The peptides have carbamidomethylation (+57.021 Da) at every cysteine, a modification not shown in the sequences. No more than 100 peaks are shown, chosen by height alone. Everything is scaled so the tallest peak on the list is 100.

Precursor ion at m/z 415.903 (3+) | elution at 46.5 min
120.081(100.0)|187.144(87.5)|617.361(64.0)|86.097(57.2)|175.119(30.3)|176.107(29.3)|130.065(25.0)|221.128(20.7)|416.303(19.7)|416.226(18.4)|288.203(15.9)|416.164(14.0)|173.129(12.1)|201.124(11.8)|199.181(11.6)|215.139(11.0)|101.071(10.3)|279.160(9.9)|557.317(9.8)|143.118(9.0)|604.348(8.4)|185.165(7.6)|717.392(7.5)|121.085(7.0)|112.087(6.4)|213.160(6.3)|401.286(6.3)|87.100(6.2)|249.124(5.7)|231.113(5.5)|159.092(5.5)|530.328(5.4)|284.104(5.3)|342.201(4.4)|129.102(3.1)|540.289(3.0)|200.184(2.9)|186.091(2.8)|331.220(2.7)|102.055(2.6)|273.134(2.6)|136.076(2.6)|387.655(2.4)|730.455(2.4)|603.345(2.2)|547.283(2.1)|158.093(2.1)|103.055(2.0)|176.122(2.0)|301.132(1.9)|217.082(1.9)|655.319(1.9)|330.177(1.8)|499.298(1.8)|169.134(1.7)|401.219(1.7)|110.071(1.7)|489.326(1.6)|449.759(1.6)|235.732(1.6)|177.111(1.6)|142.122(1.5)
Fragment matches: y1 +R (175.12) | y2 +R (331.22) | y4 +PE (557.32) | y4++ (279.16) | y7++ +LLD (449.76) | y8++ +V (499.30) | b2 +FT (249.12) | y1-NH3 (158.09) | y4-NH3 (540.29) | y5-NH3 (655.32) | b2-H2O (231.11) | a2 (221.13) | internal LLD (342.20) | L/I immonium (86.10) | E immonium (102.06) | R-NH3 immonium (112.09) | F immonium (120.08) | L/I immonium isotope (87.10) | F immonium isotope (121.09) | y1 isotope (176.12)
Proposed peptide: FTVLLDPERR
ID confidence: 0.99
Alternative assignments: none found
Matched intensity: 39%; Order taken from the database: F1-T2, L4-D6, P7-E8

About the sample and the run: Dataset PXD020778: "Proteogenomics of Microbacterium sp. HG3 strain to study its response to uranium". The sample analysed here came from Microbacterium sp. Conditions of this sample: strain: HG3. Proteins were digested with trypsin. Mass spectrometer used: Q Exactive HF.